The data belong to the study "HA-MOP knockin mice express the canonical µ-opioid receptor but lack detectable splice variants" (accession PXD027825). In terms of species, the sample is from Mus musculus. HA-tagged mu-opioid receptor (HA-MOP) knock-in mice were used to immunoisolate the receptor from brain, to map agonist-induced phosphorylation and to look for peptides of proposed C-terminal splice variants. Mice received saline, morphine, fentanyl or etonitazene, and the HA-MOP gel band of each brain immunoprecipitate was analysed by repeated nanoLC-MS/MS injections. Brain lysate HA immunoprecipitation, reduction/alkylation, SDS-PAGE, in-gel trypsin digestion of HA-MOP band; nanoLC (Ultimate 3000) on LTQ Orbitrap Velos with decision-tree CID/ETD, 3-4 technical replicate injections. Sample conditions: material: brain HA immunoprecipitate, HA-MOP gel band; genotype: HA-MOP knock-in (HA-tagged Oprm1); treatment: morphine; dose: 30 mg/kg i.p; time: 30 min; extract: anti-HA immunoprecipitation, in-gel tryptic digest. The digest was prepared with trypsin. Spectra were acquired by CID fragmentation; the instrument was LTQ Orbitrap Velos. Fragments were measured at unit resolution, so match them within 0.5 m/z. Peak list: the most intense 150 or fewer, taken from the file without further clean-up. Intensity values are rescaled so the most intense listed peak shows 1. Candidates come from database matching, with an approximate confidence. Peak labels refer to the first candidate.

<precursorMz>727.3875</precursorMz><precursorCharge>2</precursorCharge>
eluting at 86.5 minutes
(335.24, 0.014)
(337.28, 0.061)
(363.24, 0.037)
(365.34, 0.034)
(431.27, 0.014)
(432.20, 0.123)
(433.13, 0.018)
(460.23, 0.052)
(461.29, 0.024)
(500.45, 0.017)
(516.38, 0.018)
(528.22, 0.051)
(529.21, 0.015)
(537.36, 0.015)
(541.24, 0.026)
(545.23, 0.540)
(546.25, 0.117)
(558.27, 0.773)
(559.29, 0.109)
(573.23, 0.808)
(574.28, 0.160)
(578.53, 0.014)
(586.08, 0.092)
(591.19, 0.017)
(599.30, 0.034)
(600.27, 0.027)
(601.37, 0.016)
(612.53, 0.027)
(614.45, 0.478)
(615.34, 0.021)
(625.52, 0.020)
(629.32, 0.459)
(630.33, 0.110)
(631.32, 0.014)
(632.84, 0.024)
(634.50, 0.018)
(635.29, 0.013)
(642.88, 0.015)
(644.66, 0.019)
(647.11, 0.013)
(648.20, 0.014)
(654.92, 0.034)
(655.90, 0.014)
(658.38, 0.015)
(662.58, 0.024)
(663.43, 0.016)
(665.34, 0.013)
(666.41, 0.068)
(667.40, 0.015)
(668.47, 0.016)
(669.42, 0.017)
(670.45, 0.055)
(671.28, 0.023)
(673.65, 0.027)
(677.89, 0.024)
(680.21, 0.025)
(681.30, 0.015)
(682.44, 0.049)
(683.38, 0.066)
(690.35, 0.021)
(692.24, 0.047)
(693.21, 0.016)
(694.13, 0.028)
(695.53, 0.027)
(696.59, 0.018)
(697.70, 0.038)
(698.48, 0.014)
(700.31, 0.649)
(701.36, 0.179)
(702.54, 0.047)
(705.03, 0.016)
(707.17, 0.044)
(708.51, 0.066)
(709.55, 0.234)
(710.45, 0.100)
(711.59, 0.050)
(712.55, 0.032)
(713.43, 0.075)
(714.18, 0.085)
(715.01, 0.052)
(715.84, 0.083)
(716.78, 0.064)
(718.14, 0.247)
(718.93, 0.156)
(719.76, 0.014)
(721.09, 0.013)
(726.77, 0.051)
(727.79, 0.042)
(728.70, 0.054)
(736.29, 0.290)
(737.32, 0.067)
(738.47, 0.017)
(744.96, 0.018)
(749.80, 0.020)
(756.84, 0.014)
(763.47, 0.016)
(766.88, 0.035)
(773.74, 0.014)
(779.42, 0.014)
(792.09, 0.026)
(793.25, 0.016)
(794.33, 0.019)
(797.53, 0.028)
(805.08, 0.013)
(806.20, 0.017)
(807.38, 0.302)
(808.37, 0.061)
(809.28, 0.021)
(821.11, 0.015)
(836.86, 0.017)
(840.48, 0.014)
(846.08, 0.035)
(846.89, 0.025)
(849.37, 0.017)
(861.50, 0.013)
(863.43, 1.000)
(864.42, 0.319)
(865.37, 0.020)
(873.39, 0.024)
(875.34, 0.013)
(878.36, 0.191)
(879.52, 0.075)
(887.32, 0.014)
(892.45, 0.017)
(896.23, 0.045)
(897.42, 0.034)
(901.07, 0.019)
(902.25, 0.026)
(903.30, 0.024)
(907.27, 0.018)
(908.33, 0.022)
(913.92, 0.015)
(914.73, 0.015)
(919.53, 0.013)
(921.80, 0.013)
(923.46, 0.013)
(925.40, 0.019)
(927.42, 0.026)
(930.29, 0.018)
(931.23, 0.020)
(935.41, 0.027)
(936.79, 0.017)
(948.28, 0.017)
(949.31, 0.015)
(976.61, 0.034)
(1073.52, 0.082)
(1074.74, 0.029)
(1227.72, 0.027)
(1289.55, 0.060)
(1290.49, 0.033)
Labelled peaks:
863.43 y8
573.23 b6-H2O
558.27 y5
700.31 y7
614.45 y12++
629.32 y6
864.42 y8 isotope
807.38 b8-H2O
736.29 b7-H2O
718.14 parent-H2O++
878.36 b9-H2O
701.36 y7 isotope
574.28 b6-H2O isotope
432.20 y8++
630.33 y6 isotope
559.29 y5 isotope
586.08 y11++
1073.52 y10
879.52 b9-H2O isotope
737.32 b7-H2O isotope
683.38 y7-NH3
808.37 b8-H2O isotope
1289.55 b13-H2O
460.23 b5-H2O
682.44 y7-H2O
1290.49 b13-H2O isotope
1227.72 y12
541.24 y5-NH3
Matches:
- EPGPPLYAAPSNLK - near certain, 99%
Formula: C67H104N16O20; Theoretical neutral mass: 1452.7613 Da; Explained intensity: 62%; Protein: Embryonal Fyn-associated substrate (Efs, Q64355); Protein's organism: Mus musculus; Observed mass: 1452.760 Da; Order not shown by the fragments: E1-P2, P5-L6, P10-K14